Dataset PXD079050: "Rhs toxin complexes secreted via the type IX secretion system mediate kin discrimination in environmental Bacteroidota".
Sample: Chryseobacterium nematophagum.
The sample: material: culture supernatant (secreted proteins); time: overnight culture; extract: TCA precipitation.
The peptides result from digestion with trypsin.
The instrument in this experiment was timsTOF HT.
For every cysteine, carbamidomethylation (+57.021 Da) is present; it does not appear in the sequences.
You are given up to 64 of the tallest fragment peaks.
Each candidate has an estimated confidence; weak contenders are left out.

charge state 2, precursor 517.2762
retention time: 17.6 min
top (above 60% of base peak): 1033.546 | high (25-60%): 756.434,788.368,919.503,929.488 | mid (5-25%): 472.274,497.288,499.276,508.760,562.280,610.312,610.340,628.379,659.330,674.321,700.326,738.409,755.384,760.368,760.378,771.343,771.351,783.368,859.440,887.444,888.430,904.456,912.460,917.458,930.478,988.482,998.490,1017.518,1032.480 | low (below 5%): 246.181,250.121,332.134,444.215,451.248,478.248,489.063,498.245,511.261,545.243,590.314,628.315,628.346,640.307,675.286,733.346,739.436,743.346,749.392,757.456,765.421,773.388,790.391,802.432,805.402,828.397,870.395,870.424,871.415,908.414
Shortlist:
1. NYQRPEVK (very strong)
Modified residues: none
Chemical formula: C45H72N14O14
Bonds covered: 7 of 7
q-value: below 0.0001
Stretches of unproven order: none
Peak labels:
- y2, 246.18
- a2, 250.12
- b7(2+), 444.22
- y7-H2O(2+), 451.25
- y4, 472.27
- parent-NH3(2+), 508.76
- internal-QRPE, 511.26
- b4-NH3, 545.24
- b4, 562.28
- y5, 628.38
- b5, 659.33
- y6, 756.43
- a6, 760.38
- b6-NH3, 771.34
- b6, 788.37
- a7, 859.44
- b7-NH3, 870.42
- b7, 887.44
- y7, 919.50
- parent, 1033.55